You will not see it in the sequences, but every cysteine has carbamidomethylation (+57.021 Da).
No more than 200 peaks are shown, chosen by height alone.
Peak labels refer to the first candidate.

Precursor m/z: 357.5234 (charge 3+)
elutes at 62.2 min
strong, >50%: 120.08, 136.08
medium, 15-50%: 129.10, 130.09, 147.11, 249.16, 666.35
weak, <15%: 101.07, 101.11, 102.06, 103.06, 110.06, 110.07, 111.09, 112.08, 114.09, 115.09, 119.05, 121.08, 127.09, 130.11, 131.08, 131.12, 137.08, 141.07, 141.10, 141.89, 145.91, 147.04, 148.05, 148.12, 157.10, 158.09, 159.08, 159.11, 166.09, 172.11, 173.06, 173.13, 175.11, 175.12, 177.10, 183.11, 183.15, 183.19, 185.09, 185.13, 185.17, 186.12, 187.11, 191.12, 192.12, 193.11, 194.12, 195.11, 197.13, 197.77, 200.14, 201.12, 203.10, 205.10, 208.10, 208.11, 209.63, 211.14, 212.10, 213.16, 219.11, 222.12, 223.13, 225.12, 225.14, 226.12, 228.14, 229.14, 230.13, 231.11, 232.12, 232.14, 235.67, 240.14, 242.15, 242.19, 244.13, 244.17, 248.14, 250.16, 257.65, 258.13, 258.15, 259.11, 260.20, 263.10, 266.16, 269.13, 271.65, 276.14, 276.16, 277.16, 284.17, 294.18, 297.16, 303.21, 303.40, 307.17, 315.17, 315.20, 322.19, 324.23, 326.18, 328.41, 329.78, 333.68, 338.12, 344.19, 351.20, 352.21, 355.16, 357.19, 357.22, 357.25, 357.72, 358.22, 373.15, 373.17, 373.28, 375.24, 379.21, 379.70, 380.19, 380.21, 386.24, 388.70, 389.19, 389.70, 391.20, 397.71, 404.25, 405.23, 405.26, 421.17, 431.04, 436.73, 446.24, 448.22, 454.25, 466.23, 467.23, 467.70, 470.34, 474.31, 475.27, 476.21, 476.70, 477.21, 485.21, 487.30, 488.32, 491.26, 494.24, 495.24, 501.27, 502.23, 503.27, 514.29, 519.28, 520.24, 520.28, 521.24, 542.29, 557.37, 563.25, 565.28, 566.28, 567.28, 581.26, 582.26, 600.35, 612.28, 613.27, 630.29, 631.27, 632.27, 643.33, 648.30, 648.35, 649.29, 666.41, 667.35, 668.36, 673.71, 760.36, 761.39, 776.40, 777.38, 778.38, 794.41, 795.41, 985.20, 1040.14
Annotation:
m/z 147.11: y1 +K
m/z 276.16: y2 +E
m/z 404.25: y3 +K
m/z 519.28: y4 +D
m/z 666.35: y5 +F
m/z 333.68: y5++
m/z 794.41: y6 +Q
m/z 397.71: y6++
m/z 454.25: y7++ +I
m/z 277.16: b2 +YI
m/z 129.10: y1-H2O
m/z 130.09: y1-NH3
m/z 258.15: y2-H2O
m/z 386.24: y3-H2O
m/z 194.12: y3-NH3++
m/z 501.27: y4-H2O
m/z 776.40: y6-H2O
m/z 388.70: y6-H2O++
m/z 389.19: y6-NH3++
m/z 249.16: a2
m/z 242.15: internal IQ
m/z 244.13: internal DK
m/z 263.10: internal FD
m/z 355.16: internal DKE-H2O
m/z 373.17: internal DKE
m/z 391.20: internal FDK
m/z 520.24: internal FDKE
m/z 101.07: imm(Q)
m/z 101.11: imm(K)
m/z 102.06: imm(E)
m/z 120.08: imm(F)
m/z 136.08: imm(Y)
m/z 121.08: imm(F) M+1
m/z 130.11: y1-H2O M+1
m/z 137.08: imm(Y) M+1
m/z 148.12: y1 M+1
m/z 250.16: a2 M+1
m/z 389.70: y6-NH3++ M+1
m/z 405.26: y3 M+1
m/z 520.28: y4 M+1
m/z 521.24: internal FDKE M+1
m/z 667.35: y5 M+1
m/z 668.36: y5 M+2
m/z 795.41: y6 M+1
Candidate sequences:
1) YIQFDKEK | 99%
Calculated monoisotopic mass: 1069.5444 Da; Mass error: +3.7 ppm; Explained intensity: 52%; Backbone bonds with an ion: 7 of 7; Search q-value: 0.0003; Protein: CG16985 protein (BcDNA:RE30174, Q9VZZ6); Species: Drosophila melanogaster; Neutral mass: 1069.548 Da

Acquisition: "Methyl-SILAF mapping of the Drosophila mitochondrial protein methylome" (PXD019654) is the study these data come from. Organism of origin: Drosophila melanogaster. The digest was prepared with trypsin. How were the ions fragmented? By HCD.